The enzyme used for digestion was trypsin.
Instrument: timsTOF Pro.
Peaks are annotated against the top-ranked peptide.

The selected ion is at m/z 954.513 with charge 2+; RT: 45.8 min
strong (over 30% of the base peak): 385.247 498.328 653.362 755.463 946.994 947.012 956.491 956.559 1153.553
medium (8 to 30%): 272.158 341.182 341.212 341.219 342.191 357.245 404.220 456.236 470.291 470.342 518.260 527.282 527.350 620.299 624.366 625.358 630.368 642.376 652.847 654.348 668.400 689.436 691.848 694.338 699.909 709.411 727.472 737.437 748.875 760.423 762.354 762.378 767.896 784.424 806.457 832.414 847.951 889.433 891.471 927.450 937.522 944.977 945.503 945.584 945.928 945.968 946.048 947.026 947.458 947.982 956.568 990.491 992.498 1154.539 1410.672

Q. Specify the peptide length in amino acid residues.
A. Its length is 19 residues.

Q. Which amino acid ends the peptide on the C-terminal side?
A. K (lysine).

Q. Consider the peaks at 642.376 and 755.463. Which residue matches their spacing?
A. The residue matching the gap of 113.087 is leucine or isoleucine (L/I), residue mass 113.084.

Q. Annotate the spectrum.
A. 404.220 (y3+); 518.260 (y5+); 832.414 (y8+); 889.433 (y9+); 990.491 (y10+); 1153.553 (y11+); 1410.672 (y14+); 762.378 (y15++); 272.158 (b3+); 385.247 (b4+); 498.328 (b5+); 642.376 (b7+); 755.463 (b8+); 624.366 (b7-H2O+); 727.472 (a8+); 945.503 (p-H2O++); 341.219 (int GLIG)

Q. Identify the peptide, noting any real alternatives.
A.
- ITGLIGSIYTGNVTGGEQK, 0.99

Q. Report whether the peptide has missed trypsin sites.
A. None were missed.